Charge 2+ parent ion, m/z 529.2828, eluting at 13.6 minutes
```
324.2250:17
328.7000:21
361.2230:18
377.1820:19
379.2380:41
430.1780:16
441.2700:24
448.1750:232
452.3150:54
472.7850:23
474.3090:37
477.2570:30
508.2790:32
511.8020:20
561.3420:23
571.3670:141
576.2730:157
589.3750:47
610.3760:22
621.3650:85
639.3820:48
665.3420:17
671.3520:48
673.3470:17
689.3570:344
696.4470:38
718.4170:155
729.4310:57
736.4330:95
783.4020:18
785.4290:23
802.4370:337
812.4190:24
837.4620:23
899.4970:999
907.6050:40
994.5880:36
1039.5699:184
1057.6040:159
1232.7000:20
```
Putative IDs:
1) GTPLLKHEY | near certain
Modified residues: none | Elemental formula: C49H76N12O14 | Mass error: -8.8 ppm | Cleavages seen: 5 of 8 | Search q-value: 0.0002 | Protein: Intraflagellar transport protein 140 homolog (IFT140, Q96RY7) | Organism: Homo sapiens | Order not shown by the fragments: G1-T2, H7-Y9
Fragment annotation: 448.1750 -> y3 +HEY | 576.2730 -> y4 +K | 689.3570 -> y5 +L | 802.4370 -> y6 +L | 899.4970 -> y7 +P | 610.3760 -> b6 | 430.1780 -> y3-H2O | 671.3520 -> y5-H2O | 785.4290 -> y6-NH3 | 729.4310 -> b7-H2O | 324.2250 -> internal PLL | 379.2380 -> internal LKH | 452.3150 -> internal PLLK | 508.2790 -> internal LKHE | 589.3750 -> internal PLLKH | 718.4170 -> internal PLLKHE

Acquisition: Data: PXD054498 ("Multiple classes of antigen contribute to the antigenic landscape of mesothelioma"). Species: Homo sapiens. Sample details: material: pleural effusion cells; clinical group: epithelioid malignant pleural mesothelioma; extract: HLA class I peptides (W6/32 immunoprecipitation). These are peptides measured without any protease digest. The spectra were recorded on Bruker Daltonics timsTOF series.